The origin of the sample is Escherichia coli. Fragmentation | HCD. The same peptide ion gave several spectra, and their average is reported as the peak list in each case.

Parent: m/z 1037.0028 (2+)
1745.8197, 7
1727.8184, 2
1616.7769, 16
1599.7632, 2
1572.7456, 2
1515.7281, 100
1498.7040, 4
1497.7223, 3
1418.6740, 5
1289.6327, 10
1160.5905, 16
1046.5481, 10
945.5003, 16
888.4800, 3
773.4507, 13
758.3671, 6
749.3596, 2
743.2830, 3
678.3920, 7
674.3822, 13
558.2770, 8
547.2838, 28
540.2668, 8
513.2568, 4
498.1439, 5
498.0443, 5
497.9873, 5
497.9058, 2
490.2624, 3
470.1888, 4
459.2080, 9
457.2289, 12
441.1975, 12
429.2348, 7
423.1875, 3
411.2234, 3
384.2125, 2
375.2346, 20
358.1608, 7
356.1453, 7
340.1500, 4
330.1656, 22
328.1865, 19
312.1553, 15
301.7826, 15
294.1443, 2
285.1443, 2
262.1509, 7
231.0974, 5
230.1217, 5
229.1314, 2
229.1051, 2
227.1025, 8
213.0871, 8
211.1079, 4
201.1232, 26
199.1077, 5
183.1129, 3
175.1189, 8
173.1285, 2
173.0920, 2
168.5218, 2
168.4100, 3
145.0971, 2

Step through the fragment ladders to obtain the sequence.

At charge 2+, a precursor m/z of 1037.0028 gives a neutral mass of 2071.991 Da.

y ladder, starting at 19.018 for water plus a proton, read from the C-terminus:
y1 175.1189: +156.1011 = R
y2 262.1509: +87.0320 = S
y3 375.2346: +113.0837 = L/I
y4 490.2624: +115.0278 = D
y5 547.2838: +57.0214 = G
y6 674.3822: +127.0984 = L/I(+14.02)
y7 773.4507: +99.0685 = V
y8 888.4800: +115.0293 = D
y9 945.5003: +57.0203 = G
y10 1046.5481: +101.0478 = T
y11 1160.5905: +114.0424 = N
y12 1289.6327: +129.0422 = E
y13 1418.6740: +129.0413 = E
y14 1515.7281: +97.0541 = P
y15 1616.7769: +101.0488 = T
y16 1745.8197: +129.0428 = E
From the last y ion up to MH+: 327.18 = a stretch of undetermined residues

The b-ion series, read from the N-terminus, with a start of 1.007 (one proton):
b 328.1865: +327.1792 = a stretch of undetermined residues
b 457.2289: +129.0424 = E
b 558.2770: +101.0481 = T

That gives <gap 327.1792>ETPEENTGDVL(+14.02)GDLSR; these steps do not settle the rest. Mass does not tell L from I, so L stands for either.

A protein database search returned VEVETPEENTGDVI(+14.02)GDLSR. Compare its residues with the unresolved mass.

327.1792 = VEV (calculated 327.179)
Whole peptide: calculated 2071.991 Da, measured 2071.991.

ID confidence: confident, 99%
Peak identities: 175.12 = y1, 262.15 = y2, 375.23 = y3, 490.26 = y4, 547.28 = y5, 674.38 = y6, 773.45 = y7, 888.48 = y8, 945.50 = y9, 1046.55 = y10, 1160.59 = y11, 1289.63 = y12, 1418.67 = y13, 1515.73 = y14, 758.37 = y14^2, 1616.78 = y15, 1745.82 = y16, 328.19 = b3, 457.23 = b4, 558.28 = b5, 1497.72 = y14-H2O, 1498.70 = y14-NH3, 749.36 = y14-H2O^2, 1599.76 = y15-NH3, 1727.82 = y16-H2O, 211.11 = b2-H2O, 540.27 = b5-H2O, 201.12 = a2, 429.23 = a4, 199.11 = TP internal, 213.09 = ET-H2O internal, 227.10 = PE internal, 231.10 = ET internal, 312.16 = VET-H2O internal, 330.17 = VET internal, 340.15 = EVE-H2O internal, 356.15 = PEE internal, 358.16 = EVE internal, 459.21 = EVET internal, 470.19 = PEEN internal